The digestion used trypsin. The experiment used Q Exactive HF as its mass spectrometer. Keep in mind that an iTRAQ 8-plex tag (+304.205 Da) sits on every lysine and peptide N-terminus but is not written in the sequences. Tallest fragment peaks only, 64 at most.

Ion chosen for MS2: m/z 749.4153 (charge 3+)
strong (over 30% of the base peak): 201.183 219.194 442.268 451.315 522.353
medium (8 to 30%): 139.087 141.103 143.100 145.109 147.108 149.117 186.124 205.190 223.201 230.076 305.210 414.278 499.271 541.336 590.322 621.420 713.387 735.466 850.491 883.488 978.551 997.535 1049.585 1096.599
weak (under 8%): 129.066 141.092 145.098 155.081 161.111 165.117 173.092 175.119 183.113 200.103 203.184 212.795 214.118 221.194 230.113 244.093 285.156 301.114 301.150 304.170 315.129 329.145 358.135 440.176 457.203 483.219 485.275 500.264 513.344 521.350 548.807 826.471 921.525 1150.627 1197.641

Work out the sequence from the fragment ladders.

Precursor m/z 749.4153, charge 3+, neutral mass 2245.224 Da.

y fragments, read from the C-terminus, starting with one water and one proton (19.018):
y1 451.315: +432.297 = K(+304.21)
y2 522.353: +71.038 = A
y3 621.420: +99.067 = V
y4 735.466: +114.046 = N
y5 850.491: +115.025 = D
y6 921.525: +71.034 = A
y7 978.551: +57.026 = G
y8 1049.585: +71.034 = A
y9 1150.627: +101.042 = T
Remainder from the last y ion to MH+: 1095.60 = an open gap

Beginning at a proton (1.007), read the b ions from the N-terminus:
b1 442.268: +441.261 = H with the terminal +304.21
b2 541.336: +99.068 = V
b4 713.387: +172.051 = a gap that fits D + G (order open)
b5 826.471: +113.084 = L/I
b6 883.488: +57.017 = G
b7 997.535: +114.047 = N
b8 1096.599: +99.064 = V
b9 1197.641: +101.042 = T

So far the sequence reads HV<172.051>LGNVTAGADNVAK, with masses in place of the unread parts. Leu and Ile weigh the same, so both are written L.

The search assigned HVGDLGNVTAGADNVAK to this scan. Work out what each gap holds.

GD weighs 172.048, for the gap of 172.051.
The peptide's calculated mass is 2245.228 Da.

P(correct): 0.99
Peaks accounted for: int(AG) = 129.066, int(TA-CO) = 145.098, int(TA-H2O) = 155.081, int(TA) = 173.092, int(NV-CO) = 186.124, int(AGA) = 200.103, int(NV) = 214.118, int(DN) = 230.076, int(TAG) = 230.113, int(GAD) = 244.093, int(LGN) = 285.156, int(ADN) = 301.114, int(TAGA) = 301.150, whole tag = 305.210, int(AGAD) = 315.129, int(DNV) = 329.145, int(GADN) = 358.135, a1 = 414.278, b1 = 442.268, y1 = 451.315, b7(2+) = 499.271, a2 = 513.344, y2 = 522.353, b2 = 541.336, b8(2+) = 548.807, b9-H2O(2+) = 590.322, y3 = 621.420, b4 = 713.387, y4 = 735.466, b5 = 826.471, y5 = 850.491, b6 = 883.488, y6 = 921.525, y7 = 978.551, b7 = 997.535, y8 = 1049.585, b8 = 1096.599, y9 = 1150.627, b9 = 1197.641